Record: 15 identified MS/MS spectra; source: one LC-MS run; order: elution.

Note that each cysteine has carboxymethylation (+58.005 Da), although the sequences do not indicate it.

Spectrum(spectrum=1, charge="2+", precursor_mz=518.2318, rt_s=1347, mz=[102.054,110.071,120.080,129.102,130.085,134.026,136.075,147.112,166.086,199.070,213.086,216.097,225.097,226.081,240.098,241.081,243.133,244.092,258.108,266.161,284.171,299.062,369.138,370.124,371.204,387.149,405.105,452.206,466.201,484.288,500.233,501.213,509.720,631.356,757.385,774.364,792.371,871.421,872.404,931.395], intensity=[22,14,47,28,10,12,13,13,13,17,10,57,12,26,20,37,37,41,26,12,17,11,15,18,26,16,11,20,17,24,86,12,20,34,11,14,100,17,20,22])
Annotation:
147.112,y1
284.171,y2
371.204,y3
484.288,y4
631.356,y5
792.371,y6
244.092,b2
405.105,b3
129.102,y1-H2O
130.085,y1-NH3
266.161,y2-H2O
774.364,y6-H2O
452.206,y7-H2O 2+
226.081,b2-H2O
216.097,a2
509.720,precursor-NH3 2+
225.097,internal SH
102.054,immonium E
110.071,immonium H
120.080,immonium F
What it could be:
#1 NECFLSHK | confident, 99%
Formula: C44H66N12O15S
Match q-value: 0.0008
Species: Bos taurus
Order not shown by the fragments: N1-E2

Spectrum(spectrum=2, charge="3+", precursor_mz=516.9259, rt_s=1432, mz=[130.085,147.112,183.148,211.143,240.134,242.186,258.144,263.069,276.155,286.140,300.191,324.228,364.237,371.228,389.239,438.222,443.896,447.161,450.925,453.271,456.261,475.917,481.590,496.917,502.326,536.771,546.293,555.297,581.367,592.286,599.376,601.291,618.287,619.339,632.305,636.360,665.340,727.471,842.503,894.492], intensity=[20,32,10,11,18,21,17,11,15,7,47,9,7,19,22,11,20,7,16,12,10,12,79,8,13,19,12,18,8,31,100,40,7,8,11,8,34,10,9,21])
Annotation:
147.112,y1
276.155,y2
389.239,y3
502.326,y4
599.376,y5
300.191,y5 2+
727.471,y6
364.237,y6 2+
242.186,b2
371.228,b3
130.085,y1-NH3
258.144,y2-H2O
581.367,y5-H2O
183.148,internal PL-CO
211.143,internal PL
324.228,internal PLL
453.271,internal PLLE
What it could be:
#1 LKECCEKPLLEK | confident, 99%
Formula: C66H113N15O23S2
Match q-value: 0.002
Species: Homo sapiens
Order not shown by the fragments: L1-K2, C4-E6

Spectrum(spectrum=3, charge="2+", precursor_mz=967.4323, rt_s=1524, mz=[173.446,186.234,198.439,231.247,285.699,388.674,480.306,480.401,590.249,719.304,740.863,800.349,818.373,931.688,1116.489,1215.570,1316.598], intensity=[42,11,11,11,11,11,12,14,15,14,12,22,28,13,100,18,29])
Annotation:
1215.570,y11
1316.598,y12
719.304,b6
818.373,b7
1116.489,b10
800.349,b7-H2O
What it could be:
#1 KDNCVTVPNSGQEDVDR | fairly confident, 90%
Formula: C76H124N24O33S
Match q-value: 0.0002
Species: Homo sapiens
Order not shown by the fragments: K1-V5, P8-S10, G11-R17

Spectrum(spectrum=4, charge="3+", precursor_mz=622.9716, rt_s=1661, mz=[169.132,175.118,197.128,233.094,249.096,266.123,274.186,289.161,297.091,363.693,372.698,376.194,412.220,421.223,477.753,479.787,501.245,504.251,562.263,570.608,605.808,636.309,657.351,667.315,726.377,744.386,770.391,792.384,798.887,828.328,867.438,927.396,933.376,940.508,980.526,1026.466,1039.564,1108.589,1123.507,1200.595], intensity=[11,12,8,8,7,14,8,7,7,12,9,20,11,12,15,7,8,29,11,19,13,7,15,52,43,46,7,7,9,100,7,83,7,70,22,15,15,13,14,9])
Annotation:
175.118,y1
289.161,y2
376.194,y3
504.251,y4
667.315,y5
828.328,y6
927.396,y7
1026.466,y8
1123.507,y9
562.263,y9 2+
657.351,b7
744.386,b8
372.698,b8 2+
421.223,b9 2+
940.508,b10
1200.595,b12
726.377,b8-H2O
363.693,b8-H2O 2+
412.220,b9-H2O 2+
169.132,internal PV-CO
197.128,internal PV
What it could be:
#1 KSVSPSASPVVCYQSNR | confident, 99%
Formula: C78H127N23O28S
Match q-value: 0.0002
Species: Homo sapiens
Order not shown by the fragments: K1-A7

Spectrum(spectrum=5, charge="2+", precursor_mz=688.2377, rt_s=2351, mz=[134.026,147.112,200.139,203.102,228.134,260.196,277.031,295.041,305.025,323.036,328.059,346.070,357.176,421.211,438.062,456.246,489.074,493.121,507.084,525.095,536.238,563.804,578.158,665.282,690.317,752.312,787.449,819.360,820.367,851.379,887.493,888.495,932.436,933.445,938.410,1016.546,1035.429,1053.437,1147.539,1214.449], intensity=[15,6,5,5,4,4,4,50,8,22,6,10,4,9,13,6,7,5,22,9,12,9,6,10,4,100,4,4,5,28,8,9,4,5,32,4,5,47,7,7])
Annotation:
147.112,y1
260.196,y2
421.211,y3
536.238,y4
665.282,y5
752.312,y6
851.379,y7
938.410,y8
1053.437,y9
1214.449,y10
323.036,b2
438.062,b3
525.095,b4
1035.429,y9-H2O
305.025,b2-H2O
507.084,b4-H2O
134.026,a1
295.041,a2
493.121,internal SEDC
What it could be:
#1 CCDSVSEDCIK | confident, 99%
Formula: C51H82N12O26S3
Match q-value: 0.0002
Species: Bos taurus
Order not shown by the fragments: none

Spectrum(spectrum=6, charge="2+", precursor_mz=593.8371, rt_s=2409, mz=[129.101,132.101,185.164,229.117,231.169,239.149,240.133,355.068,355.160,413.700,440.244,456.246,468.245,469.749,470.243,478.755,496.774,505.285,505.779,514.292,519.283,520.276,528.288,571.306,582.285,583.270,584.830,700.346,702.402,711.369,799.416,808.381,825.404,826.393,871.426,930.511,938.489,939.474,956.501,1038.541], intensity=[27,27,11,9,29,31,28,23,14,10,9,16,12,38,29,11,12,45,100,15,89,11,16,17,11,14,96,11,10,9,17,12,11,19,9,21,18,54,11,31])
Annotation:
132.101,y1
231.169,y2
702.402,y6
930.511,y8
956.501,b8
478.755,b8 2+
528.288,b9 2+
239.149,b2-H2O
240.133,b2-NH3
355.160,b3-NH3
468.245,b4-NH3
582.285,b5-H2O
583.270,b5-NH3
711.369,b6-NH3
825.404,b7-H2O
826.393,b7-NH3
413.700,b7-NH3 2+
938.489,b8-H2O
939.474,b8-NH3
469.749,b8-H2O 2+
470.243,b8-NH3 2+
1038.541,b9-NH3
519.283,b9-H2O 2+
584.830,precursor-H2O 2+
229.117,internal DI
What it could be:
#1 QKDIDKDLVI | fairly confident, 90%
Formula: C52H91N13O18
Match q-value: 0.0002
Species: Homo sapiens
Order not shown by the fragments: Q1-K2, D3-I4, D5-L8

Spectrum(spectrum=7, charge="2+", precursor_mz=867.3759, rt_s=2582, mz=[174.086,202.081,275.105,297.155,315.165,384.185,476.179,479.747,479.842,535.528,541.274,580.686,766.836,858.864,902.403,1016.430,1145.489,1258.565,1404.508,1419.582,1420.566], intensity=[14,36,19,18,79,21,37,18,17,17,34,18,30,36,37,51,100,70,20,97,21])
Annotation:
541.274,y5
902.403,y8
1016.430,y9
1145.489,y10
1258.565,y11
1419.582,y12
766.836,y13 2+
202.081,b2
315.165,b3
476.179,b4
297.155,b3-H2O
174.086,a2
858.864,precursor-NH3 2+
275.105,internal LC
What it could be:
#1 NSLCIENSCIAAHDK | confident, 99%
Formula: C69H112N20O28S2
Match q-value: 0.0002
Species: Homo sapiens
Order not shown by the fragments: N1-S2, S8-I10, A11-K15

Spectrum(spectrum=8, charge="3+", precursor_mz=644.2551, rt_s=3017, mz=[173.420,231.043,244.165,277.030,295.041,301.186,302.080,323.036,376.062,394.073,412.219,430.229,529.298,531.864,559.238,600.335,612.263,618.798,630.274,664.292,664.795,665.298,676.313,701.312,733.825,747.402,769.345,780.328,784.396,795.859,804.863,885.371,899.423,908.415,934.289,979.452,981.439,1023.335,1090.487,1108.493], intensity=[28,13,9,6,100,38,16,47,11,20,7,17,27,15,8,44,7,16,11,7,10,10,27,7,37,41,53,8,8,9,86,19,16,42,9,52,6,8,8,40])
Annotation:
244.165,y2
301.186,y3
430.229,y4
529.298,y5
600.335,y6
747.402,y7
908.415,y8
979.452,y9
1108.493,y10
618.798,y11 2+
676.313,y12 2+
733.825,y13 2+
769.345,y14 2+
804.863,y15 2+
885.371,y16 2+
323.036,b2
394.073,b3
1023.335,b9
412.219,y4-H2O
1090.487,y10-H2O
795.859,y15-H2O 2+
376.062,b3-H2O
934.289,b8-H2O
295.041,a2
What it could be:
#1 CCAADDKEACFAVEGPK | confident, 99%
Formula: C78H119N19O32S3
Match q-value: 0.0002
Species: Bos taurus
Order not shown by the fragments: P16-K17

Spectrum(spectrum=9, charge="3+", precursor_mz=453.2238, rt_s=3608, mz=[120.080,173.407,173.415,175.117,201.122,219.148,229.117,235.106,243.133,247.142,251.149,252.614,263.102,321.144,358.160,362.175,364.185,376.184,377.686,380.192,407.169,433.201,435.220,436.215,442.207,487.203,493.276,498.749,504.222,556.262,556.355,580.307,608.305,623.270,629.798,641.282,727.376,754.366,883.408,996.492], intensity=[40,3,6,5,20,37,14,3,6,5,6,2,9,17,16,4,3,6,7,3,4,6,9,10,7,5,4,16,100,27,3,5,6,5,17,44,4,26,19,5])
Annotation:
175.117,y1
407.169,y3
504.222,y4
252.614,y4 2+
641.282,y5
321.144,y5 2+
754.366,y6
377.686,y6 2+
883.408,y7
442.207,y7 2+
996.492,y8
498.749,y8 2+
556.262,y9 2+
629.798,y10 2+
247.142,b2
433.201,y7-H2O 2+
219.148,a2
201.122,internal DL-CO
229.117,internal DL
235.106,internal FD-CO
243.133,internal LE
251.149,internal LH
263.102,internal FD
358.160,internal DLE
376.184,internal FDL
380.192,internal ELH
493.276,internal LELH
120.080,immonium F
What it could be:
#1 VFDLELHPACR | confident, 99%
Formula: C60H92N16O18S
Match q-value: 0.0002
Species: Homo sapiens
Order not shown by the fragments: A9-C10

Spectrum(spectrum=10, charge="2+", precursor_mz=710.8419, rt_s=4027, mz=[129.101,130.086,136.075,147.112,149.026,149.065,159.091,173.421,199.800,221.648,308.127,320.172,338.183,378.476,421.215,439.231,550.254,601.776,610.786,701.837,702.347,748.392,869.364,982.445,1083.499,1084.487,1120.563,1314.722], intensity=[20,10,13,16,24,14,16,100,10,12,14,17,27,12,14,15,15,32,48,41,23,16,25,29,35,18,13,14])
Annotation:
147.112,y1
308.127,y2
421.215,y3
550.254,y4
869.364,y7
982.445,y8
1083.499,y9
610.786,y10 2+
338.183,b3
439.231,b4
129.101,y1-H2O
130.086,y1-NH3
601.776,y10-H2O 2+
320.172,b3-H2O
701.837,precursor-H2O 2+
What it could be:
#1 SLHTLFGDELCK | confident, 99%
Formula: C62H97N15O21S
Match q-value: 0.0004
Species: Bos taurus
Order not shown by the fragments: S1-L2, F6-D8

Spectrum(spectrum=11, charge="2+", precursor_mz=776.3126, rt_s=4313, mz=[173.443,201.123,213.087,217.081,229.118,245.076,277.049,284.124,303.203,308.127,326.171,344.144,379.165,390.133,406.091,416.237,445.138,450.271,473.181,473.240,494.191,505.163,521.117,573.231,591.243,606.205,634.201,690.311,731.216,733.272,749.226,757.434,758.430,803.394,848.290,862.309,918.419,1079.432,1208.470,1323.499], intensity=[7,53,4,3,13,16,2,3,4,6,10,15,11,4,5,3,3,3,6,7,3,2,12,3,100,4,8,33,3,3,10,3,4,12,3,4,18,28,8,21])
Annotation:
308.127,y2
379.165,y3
494.191,y4
591.243,y5
690.311,y6
803.394,y7
918.419,y8
1079.432,y9
1208.470,y10
1323.499,y11
229.118,b2
344.144,b3
473.181,b4
634.201,b5
749.226,b6
862.309,b7
573.231,y5-H2O
731.216,b6-H2O
201.123,a2
606.205,a5
213.087,internal PD
217.081,internal DE-CO
245.076,internal DE
277.049,internal CD
284.124,internal PDA
390.133,internal CDI
406.091,internal DEC
445.138,internal PDAC
521.117,internal DECD
What it could be:
#1 DIDECDIVPDACK | confident, 99%
Formula: C62H98N14O28S2
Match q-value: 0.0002
Species: Homo sapiens
Order not shown by the fragments: D1-I2, C12-K13

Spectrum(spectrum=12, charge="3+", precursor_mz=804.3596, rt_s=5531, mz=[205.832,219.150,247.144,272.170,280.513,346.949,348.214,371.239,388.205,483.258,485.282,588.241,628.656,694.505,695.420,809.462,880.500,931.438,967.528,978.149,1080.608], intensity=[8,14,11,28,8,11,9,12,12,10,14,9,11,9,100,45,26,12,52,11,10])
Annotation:
272.170,y2
371.239,y3
485.282,y4
695.420,y6
348.214,y6 2+
809.462,y7
880.500,y8
967.528,y9
1080.608,y10
247.144,b2
219.150,a2
What it could be:
#1 VFCNMETGETCISANPLNVPR | fairly confident, 90%
Formula: C100H159N27O36S3
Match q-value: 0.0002
Species: Homo sapiens
Order not shown by the fragments: V1-F2, C3-C11, P16-L17, P20-R21

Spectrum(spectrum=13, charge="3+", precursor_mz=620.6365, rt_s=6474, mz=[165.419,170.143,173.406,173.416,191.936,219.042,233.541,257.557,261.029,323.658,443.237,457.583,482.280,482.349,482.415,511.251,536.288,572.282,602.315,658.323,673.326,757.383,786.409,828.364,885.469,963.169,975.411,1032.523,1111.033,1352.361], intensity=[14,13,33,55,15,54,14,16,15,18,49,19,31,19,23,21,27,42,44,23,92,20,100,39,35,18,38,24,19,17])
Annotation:
443.237,y4
572.282,y5
673.326,y6
786.409,y7
885.469,y8
219.042,b2
828.364,b8
975.411,b9
511.251,internal PDVAQ
658.323,internal PDVAQF
What it could be:
#1 CGVPDVAQFVLTEGNPR | fairly confident, 90%
Formula: C80H126N22O27S
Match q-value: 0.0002
Species: Homo sapiens
Order not shown by the fragments: C1-G2, V3-Q8, G14-R17

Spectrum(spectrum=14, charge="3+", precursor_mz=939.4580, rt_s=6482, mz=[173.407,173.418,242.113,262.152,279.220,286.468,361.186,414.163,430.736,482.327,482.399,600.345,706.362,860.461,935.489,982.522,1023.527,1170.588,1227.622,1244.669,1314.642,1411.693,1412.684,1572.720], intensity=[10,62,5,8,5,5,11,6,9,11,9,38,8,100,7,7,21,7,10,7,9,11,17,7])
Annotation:
600.345,y5
860.461,y7
430.736,y7 2+
1023.527,y8
1170.588,y9
1227.622,y10
1314.642,y11
1411.693,y12
706.362,y12 2+
1572.720,y13
982.522,b9
1244.669,b11
242.113,internal PSG
What it could be:
#1 LLQEGQALEYVCPSGFYPYPVQTR | fairly confident, 90%
Formula: C129H190N30O39S
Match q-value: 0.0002
Species: Homo sapiens
Order not shown by the fragments: L1-E9, Y10-V11, P18-Y19, P20-R24

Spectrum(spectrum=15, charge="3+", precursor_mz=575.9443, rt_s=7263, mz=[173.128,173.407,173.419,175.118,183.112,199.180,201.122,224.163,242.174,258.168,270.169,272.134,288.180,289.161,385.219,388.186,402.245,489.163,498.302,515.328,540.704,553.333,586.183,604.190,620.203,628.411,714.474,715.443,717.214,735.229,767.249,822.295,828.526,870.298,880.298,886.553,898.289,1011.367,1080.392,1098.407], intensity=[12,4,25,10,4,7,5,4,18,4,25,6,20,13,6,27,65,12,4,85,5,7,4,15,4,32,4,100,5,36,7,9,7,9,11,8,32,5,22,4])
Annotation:
175.118,y1
289.161,y2
402.245,y3
515.328,y4
258.168,y4 2+
628.411,y5
715.443,y6
828.526,y7
620.203,b5
735.229,b6
898.289,b7
1011.367,b8
1098.407,b9
272.134,y2-NH3
385.219,y3-NH3
498.302,y4-NH3
717.214,b6-H2O
1080.392,b9-H2O
870.298,a7
173.128,internal LS-CO
183.112,internal LS-H2O
201.122,internal LS
489.163,internal PCTE
604.190,internal PCTED
767.249,internal PCTEDY
What it could be:
#1 MPCTEDYLSLILNR | confident, 99%
Formula: C74H120N18O25S2
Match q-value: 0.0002
Species: Bos taurus
Order not shown by the fragments: M1-E5

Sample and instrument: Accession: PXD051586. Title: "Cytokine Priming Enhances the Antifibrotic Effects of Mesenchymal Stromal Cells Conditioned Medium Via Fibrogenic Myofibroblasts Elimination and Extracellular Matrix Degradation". Sample from Homo sapiens. Conditions of this sample: strain: adipose-derived mesenchymal stromal cells; material: conditioned medium; treatment: none (resting); extract: proteins retained on 3 kDa filter. Proteolytic enzyme: trypsin. Instrument: Orbitrap Fusion.